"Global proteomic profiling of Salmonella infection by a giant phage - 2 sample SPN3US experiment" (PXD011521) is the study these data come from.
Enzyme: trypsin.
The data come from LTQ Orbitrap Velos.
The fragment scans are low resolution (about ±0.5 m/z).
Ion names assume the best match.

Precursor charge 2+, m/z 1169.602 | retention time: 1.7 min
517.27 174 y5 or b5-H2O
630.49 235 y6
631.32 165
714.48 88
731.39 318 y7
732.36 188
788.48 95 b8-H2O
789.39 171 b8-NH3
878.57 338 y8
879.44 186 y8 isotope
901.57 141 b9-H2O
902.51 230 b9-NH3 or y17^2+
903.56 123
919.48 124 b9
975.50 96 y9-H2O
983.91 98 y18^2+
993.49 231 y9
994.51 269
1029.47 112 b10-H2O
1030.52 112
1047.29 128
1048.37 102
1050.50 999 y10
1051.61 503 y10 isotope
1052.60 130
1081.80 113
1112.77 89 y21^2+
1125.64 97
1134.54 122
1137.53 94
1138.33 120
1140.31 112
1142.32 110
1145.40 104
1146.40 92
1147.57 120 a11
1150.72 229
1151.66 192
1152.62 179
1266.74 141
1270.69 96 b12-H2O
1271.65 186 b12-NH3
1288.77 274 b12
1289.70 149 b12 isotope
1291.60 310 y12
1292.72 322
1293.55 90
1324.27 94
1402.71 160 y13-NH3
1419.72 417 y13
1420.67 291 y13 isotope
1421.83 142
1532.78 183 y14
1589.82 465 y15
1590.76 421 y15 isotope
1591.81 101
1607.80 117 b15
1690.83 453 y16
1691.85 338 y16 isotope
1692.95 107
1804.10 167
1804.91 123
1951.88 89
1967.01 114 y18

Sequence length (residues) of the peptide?
Residues: 22.

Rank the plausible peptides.
NTGVYLTGLQQLGDFTLEAAAR
Conf.: 99%

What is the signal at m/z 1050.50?
mz=1050.50; ion=y10; description=the last 10 residues (GDFTLEAAAR), charge 1+

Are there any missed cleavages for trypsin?
None were missed.